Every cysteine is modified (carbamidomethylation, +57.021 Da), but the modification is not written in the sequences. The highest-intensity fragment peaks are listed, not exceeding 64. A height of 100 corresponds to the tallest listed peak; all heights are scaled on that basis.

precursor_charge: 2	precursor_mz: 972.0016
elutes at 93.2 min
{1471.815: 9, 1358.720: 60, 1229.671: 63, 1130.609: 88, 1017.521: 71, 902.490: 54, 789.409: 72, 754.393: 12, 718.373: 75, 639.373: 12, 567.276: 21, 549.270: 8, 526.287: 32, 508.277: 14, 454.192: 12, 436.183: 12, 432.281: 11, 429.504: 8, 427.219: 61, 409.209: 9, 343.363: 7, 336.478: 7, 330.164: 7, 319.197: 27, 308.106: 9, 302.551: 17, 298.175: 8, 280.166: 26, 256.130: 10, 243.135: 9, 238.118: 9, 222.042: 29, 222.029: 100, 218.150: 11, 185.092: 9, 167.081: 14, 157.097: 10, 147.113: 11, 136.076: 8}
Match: ESAPSLEVLDLAGNDITAK
Certainty: near certain, 99%
Alternatives: nothing close
Modifications: none
Mass error: -0.4 ppm
Matched intensity: 76%
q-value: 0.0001
Taxon: Cajanus cajan
Observed mass: 1941.989 Da
Order not fixed by the main ion series: E1-L6, G13-D15
Peaks accounted for: [(147.113, "y1"), (218.150, "y2"), (319.197, "y3"), (432.281, "y4"), (718.373, "y7"), (789.409, "y8"), (902.490, "y9"), (1017.521, "y10"), (1130.609, "y11"), (1229.671, "y12"), (1358.720, "y13"), (454.192, "b5-18"), (567.276, "b6-18"), (157.097, "PS-28 internal"), (167.081, "PS-18 internal"), (185.092, "PS internal"), (238.118, "SAP-18 internal"), (243.135, "LE internal"), (256.130, "SAP internal"), (280.166, "PSL-18 internal"), (298.175, "PSL internal"), (330.164, "SLE internal"), (427.219, "PSLE internal"), (526.287, "PSLEV internal"), (639.373, "PSLEVL internal")]

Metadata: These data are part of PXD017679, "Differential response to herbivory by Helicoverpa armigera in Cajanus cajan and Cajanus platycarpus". The analysed material came from Cajanus cajan. Sample conditions: material: leaf. The proteins had been digested by trypsin. MS used: Q Exactive HF.